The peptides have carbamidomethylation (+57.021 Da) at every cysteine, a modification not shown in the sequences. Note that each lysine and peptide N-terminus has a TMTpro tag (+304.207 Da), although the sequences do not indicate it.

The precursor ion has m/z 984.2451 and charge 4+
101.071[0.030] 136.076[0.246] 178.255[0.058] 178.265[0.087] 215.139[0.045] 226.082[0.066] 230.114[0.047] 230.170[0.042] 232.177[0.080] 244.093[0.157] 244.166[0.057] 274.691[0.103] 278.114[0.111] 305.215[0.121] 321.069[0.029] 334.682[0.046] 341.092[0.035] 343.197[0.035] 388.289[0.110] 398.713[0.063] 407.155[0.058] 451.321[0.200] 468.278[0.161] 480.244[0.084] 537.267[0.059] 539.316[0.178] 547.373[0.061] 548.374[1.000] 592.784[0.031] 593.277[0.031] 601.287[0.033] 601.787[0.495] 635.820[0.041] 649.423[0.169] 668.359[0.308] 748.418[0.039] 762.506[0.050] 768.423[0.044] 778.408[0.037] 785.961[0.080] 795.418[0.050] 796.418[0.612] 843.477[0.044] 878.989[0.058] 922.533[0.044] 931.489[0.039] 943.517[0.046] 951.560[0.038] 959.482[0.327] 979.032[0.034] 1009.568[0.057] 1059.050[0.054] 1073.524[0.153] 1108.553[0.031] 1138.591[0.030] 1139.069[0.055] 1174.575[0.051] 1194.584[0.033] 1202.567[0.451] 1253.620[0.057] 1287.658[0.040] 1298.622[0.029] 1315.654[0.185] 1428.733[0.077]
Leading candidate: YAEQYNEILTQCCAEADKESCLTPK
Certainty: firm
Monoisotopic mass: 3932.9416 Da | Error: +2.5 ppm | Bond coverage: 22 of 24 | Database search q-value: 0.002 | Species: Mus musculus | Neutral mass: 3932.951 Da | Order not fixed by the main ion series: T10-Q11, K18-E19
Annotated peaks:
101.071[0.030][Q immonium] 136.076[0.246][Y immonium] 178.255[0.058][unassigned] 178.265[0.087][unassigned] 215.139[0.045][internal LT] 226.082[0.066][internal NE-H2O] 230.114[0.047][internal TQ] 230.170[0.042][unassigned] 232.177[0.080][unassigned] 244.093[0.157][internal NE] 244.166[0.057][unassigned] 274.691[0.103][y2++] 278.114[0.111][internal YN] 305.215[0.121][cleaved tag] 321.069[0.029][internal CC] 334.682[0.046][unassigned] 341.092[0.035][unassigned] 343.197[0.035][internal LTQ] 388.289[0.110][unassigned] 398.713[0.063][unassigned] 407.155[0.058][internal YNE] 451.321[0.200][y1] 468.278[0.161][b1] 480.244[0.084][unassigned] 537.267[0.059][unassigned] 539.316[0.178][b2] 547.373[0.061][unassigned] 548.374[1.000][y2] 592.784[0.031][unassigned] 593.277[0.031][unassigned] 601.287[0.033][unassigned] 601.787[0.495][unassigned] 635.820[0.041][unassigned] 649.423[0.169][y3] 668.359[0.308][b3] 748.418[0.039][internal EADK] 762.506[0.050][y4] 768.423[0.044][a4] 778.408[0.037][b4-H2O] 785.961[0.080][y8++] 795.418[0.050][unassigned] 796.418[0.612][b4] 843.477[0.044][y9++] 878.989[0.058][y10++] 922.533[0.044][y5] 931.489[0.039][a5] 943.517[0.046][y11++] 951.560[0.038][unassigned] 959.482[0.327][b5] 979.032[0.034][y12++] 1009.568[0.057][y6] 1059.050[0.054][y13++] 1073.524[0.153][b6] 1108.553[0.031][unassigned] 1138.591[0.030][unassigned] 1139.069[0.055][y14++] 1174.575[0.051][a7] 1194.584[0.033][y15-NH3++] 1202.567[0.451][b7] 1253.620[0.057][y16++] 1287.658[0.040][a8] 1298.622[0.029][b8-NH3] 1315.654[0.185][b8] 1428.733[0.077][b9]

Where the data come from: Sample organism: Mus musculus. The sample: material: heart. Peptides were generated by digestion with trypsin. Precursors were fragmented using HCD; instrument: Orbitrap Fusion Lumos.